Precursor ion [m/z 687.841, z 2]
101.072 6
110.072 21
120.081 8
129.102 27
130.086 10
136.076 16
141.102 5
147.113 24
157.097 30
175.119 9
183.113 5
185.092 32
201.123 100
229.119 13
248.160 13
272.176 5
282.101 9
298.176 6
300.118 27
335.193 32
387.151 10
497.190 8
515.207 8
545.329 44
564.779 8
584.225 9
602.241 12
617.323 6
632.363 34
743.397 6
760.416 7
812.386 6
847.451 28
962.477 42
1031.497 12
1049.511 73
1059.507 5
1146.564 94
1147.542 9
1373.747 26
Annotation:
147.113 → y1
248.160 → y2
335.193 → y3
545.329 → y5
632.363 → y6
760.416 → y7
847.451 → y8
962.477 → y9
1049.511 → y10
1146.564 → y11
229.119 → b2
129.102 → y1-H2O
130.086 → y1-NH3
743.397 → y7-NH3
1031.497 → y10-H2O
564.779 → y11-H2O^2
201.123 → a2
298.176 → a3
157.097 → internal PS-CO
185.092 → internal PS
300.118 → internal PSD
387.151 → internal PSDS
515.207 → internal PSDSQ
602.241 → internal PSDSQS
101.072 → imm Q
Proposed peptides: {"DIPSDSQSPISTK": "99%"}
PTMs: none
Molecular formula: C57H95N15O24
Bond coverage: 10 of 12
Protein match: Myb-binding protein 1A (Mybbp1a, O35821)
Observed mass: 1373.667 Da
Residues the ladder does not order: D1-I2, P9-I10

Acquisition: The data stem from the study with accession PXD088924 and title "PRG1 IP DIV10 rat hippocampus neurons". Organism(s): Rattus norvegicus. Experimental condition: material: primary hippocampal neurons, immunoprecipitate; time: 10 days in vitro. Proteins were subjected to digestion with trypsin. The experiment used Q Exactive HF-X as its mass spectrometer. Fragments with a clear isotope pattern were recalculated as singly charged ions.